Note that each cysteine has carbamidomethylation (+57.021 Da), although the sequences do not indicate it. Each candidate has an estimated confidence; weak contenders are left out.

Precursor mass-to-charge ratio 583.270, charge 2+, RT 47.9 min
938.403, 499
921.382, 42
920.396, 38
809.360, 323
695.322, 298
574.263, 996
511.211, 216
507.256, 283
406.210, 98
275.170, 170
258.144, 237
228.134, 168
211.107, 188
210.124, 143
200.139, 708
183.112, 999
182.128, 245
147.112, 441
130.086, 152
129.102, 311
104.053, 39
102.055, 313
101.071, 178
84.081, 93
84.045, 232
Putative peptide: QVENGMTMQK
Chance of being right: 99%
PTMs: none
Molecular formula: C46H80N14O17S2
Calculated monoisotopic mass: 1164.5267 Da
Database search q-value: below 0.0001
Protein: Osmotically-inducible lipoprotein OsmE (PP_4855, Q88DH0)
Position in protein: 39-48
Species: Pseudomonas putida
Observed mass: 1164.525 Da
Stretches of unproven order: Q1-V2, G5-M6
Assignments: {"parent-H2O^2+": 574.263, "a2": 200.139, "y8": 938.403, "y1": 147.112, "y7": 809.360, "immonium E": 102.055, "y1-H2O": 129.102, "y6": 695.322, "y4": 507.256, "y2-NH3": 258.144, "immonium E-H2O": 84.045, "b5-NH3": 511.211, "b2-NH3": 211.107, "a1": 101.071, "y2": 275.170, "b2": 228.134, "y1-NH3": 130.086, "b2-H2O": 210.124, "y3": 406.210, "immonium K-NH3": 84.081, "y8-NH3": 921.382, "immonium M": 104.053, "y8-H2O": 920.396}

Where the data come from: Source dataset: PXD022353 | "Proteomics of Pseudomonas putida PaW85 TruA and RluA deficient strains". The sample under study is from Pseudomonas putida KT2440. Recorded for this sample: strain: PaW85 (KT2440 isogenic); material: whole cells; genotype: rluA deletion; medium: M9 glucose + casamino acids; time: mid-log phase. Proteolytic enzyme: trypsin. Instrument of acquisition: LTQ Orbitrap XL.